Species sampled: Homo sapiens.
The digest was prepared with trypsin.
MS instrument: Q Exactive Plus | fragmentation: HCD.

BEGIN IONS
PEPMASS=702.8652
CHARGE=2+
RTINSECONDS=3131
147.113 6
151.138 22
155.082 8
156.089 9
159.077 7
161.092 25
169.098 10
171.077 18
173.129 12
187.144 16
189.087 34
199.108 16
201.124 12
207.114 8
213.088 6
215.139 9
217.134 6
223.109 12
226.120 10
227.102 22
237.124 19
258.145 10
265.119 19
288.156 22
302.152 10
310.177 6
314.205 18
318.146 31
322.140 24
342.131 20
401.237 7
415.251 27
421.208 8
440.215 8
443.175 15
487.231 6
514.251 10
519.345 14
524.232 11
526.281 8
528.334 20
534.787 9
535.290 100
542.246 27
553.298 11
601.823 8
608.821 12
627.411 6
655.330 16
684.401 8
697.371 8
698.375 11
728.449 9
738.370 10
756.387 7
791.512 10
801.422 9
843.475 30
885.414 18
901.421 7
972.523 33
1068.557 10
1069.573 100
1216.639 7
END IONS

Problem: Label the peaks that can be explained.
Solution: 151.138 = y1; 314.205 = y2; 415.251 = y3; 528.334 = y4; 627.411 = y5; 728.449 = y6; 843.475 = y7; 972.523 = y8; 1069.573 = y9; 535.290 = y9^2; 1216.639 = y10; 608.821 = y10^2; 189.087 = b2; 526.281 = y9-H2O^2; 171.077 = b2-H2O; 318.146 = b3-H2O; 161.092 = a2; 173.129 = int. TV-CO; 187.144 = int. IT-CO; 199.108 = int. PE-CO; 201.124 = int. TV; 215.139 = int. IT; 227.102 = int. PE; 237.124 = int. TY-CO; 265.119 = int. TY; 342.131 = int. PED; 443.175 = int. PEDT; 542.246 = int. PEDTV; 655.330 = int. PEDTVI

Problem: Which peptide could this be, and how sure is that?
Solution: TSFPEDTVITYK(+4)
ID confidence: near certain, 99%

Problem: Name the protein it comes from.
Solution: Complement decay-accelerating factor (CD55, P08174), residues 53 to 64.

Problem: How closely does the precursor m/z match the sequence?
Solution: Theoretical m/z = 702.8634, thus error = +2.6 ppm.